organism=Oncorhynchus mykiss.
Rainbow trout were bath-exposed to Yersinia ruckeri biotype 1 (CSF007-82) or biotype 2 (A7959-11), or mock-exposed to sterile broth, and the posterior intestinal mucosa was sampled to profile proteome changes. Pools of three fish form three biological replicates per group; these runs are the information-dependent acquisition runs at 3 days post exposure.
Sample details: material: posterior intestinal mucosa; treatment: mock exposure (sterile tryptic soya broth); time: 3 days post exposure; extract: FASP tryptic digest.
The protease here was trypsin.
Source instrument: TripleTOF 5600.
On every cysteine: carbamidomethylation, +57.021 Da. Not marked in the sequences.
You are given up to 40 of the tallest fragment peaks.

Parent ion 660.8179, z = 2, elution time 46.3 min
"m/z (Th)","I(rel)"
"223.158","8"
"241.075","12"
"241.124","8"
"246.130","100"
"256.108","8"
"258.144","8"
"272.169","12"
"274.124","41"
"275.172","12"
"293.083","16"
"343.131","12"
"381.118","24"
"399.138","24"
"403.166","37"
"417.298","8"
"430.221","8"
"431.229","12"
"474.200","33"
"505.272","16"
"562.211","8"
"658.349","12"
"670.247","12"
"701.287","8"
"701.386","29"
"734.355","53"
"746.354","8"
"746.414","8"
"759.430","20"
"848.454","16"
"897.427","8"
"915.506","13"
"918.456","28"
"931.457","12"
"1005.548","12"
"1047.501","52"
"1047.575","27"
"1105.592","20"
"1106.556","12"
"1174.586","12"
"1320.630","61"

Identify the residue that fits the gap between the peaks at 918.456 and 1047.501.
The gap is 129.045, which matches glutamate (E), residue mass 129.043.

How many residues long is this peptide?
The peptide has 11 residues.

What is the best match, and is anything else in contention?
CIEAINDMVQK
Confidence: 99%
Alternatives: none found

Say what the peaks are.
a2	246.130
b2-H2O	256.108
y2-NH3	258.144
b2	274.124
y2	275.172
b3	403.166
b4	474.200
y4	505.272
y6	734.355
y8	918.456
y9	1047.501
parent	1320.630

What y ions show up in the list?
y2, y4, y6, y8 and y9.